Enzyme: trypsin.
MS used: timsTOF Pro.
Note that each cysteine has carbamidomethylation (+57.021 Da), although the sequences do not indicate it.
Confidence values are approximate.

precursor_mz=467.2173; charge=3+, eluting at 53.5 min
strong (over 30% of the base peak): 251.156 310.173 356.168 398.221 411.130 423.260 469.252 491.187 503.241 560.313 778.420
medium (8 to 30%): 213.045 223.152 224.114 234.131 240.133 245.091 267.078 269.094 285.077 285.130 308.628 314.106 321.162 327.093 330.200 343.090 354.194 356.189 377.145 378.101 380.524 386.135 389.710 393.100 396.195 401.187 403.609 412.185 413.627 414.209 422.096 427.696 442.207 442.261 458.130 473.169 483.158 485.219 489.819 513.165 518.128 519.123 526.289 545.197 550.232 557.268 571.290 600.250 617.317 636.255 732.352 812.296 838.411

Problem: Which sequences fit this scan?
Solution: MNNDFAFHLYK
Assignment confidence: almost certain, 99%
Next best: none

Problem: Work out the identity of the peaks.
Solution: y2 310.173, y5++ 354.194, y6++ 389.710, y3 423.260, b4-NH3 458.130, y4 560.313, y6 778.420

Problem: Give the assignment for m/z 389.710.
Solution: Identity of m/z 389.710: y6++ - the last 6 residues (AFHLYK), charge 2+.

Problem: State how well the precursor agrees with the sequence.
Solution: Expected m/z 467.2203; deviation -6.4 ppm.